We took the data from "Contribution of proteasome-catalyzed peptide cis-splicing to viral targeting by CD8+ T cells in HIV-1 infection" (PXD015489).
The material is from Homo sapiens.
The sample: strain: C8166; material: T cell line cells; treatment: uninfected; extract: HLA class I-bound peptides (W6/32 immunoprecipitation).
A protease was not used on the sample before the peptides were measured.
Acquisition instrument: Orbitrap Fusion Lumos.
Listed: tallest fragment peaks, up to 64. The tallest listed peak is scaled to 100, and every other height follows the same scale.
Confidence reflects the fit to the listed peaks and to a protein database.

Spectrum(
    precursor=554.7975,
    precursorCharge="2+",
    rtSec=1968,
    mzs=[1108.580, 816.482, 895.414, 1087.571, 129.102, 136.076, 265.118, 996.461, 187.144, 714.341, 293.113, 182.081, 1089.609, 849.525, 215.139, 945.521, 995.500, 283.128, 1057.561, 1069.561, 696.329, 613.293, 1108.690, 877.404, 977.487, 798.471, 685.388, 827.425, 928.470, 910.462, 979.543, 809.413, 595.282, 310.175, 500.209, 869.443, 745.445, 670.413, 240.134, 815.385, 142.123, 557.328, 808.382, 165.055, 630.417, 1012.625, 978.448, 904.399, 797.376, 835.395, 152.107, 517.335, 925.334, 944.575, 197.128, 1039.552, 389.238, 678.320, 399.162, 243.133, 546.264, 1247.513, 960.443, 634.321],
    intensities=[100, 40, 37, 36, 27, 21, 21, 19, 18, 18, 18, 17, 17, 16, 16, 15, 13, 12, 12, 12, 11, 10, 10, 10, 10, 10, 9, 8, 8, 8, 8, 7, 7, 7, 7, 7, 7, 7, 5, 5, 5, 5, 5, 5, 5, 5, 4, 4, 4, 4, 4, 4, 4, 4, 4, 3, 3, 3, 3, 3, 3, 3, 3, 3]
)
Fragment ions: Imm-Y = 136.076, y2-H2O = 243.133, a2 = 265.118, b2 = 293.113, y3 = 389.238, y4 = 517.335, y5 = 630.417, y6 = 745.445, y7-H2O = 798.471, y7 = 816.482, y8 = 945.521, b8 = 977.487, precursor = 1108.580
Assignment: YEADLKKEI [0.99]
Modified residues: none | Molecular formula: C50H81N11O17 | Matched intensity: 35% | Bond coverage: 7 of 8 | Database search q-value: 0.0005 | Protein's organism: Homo sapiens | Stretches of unproven order: K7-E8
Likely co-fragmented peptide: LTSSSHTLTY [z=2] - y1 = 182.081, b2 = 215.139, y2 = 283.128, b6 = 613.293, y5 = 634.321, b7 = 714.341, y7 = 808.382, b8 = 827.425, y8 = 895.414, b9 = 928.470, y9 = 996.461